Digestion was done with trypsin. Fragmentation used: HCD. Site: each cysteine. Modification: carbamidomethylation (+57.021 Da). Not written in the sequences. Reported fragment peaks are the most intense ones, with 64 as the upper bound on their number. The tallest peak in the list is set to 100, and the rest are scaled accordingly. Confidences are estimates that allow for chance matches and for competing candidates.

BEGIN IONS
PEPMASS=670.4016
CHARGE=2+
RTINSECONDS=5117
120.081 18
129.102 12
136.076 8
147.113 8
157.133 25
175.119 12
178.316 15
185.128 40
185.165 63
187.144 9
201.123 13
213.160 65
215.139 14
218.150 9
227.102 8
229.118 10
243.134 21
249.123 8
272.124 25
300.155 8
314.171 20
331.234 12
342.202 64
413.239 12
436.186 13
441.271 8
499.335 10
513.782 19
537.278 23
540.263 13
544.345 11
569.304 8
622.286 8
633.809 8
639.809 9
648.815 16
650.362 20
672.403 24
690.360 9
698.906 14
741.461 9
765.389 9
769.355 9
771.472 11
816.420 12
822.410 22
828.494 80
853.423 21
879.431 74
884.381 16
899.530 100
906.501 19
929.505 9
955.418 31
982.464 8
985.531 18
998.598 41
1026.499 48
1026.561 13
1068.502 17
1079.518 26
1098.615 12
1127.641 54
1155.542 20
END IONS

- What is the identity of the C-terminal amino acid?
  Lysine, K.

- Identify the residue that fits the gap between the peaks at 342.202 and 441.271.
  Taking the difference yields 99.069, in agreement with valine (V), residue mass 99.068.

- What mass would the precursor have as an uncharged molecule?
  1338.789 Da, which is the difference m/z − 1.00728 multiplied by 2.

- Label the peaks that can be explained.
  147.113 y1
218.150 y2
331.234 y3
544.345 y5
672.403 y6
771.472 y7
828.494 y8
899.530 y9
998.598 y10
1127.641 y11
213.160 b2
342.202 b3
441.271 b4
129.102 y1-H2O
201.123 y2-NH3
185.165 a2
157.133 int(LA-CO)
185.128 int(LA)
215.139 int(LE-CO)
229.118 int(EV)
243.134 int(LE)
300.155 int(EVA)
413.239 int(LEVA)

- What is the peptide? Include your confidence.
  VLEVAGVQNVLAK (confident)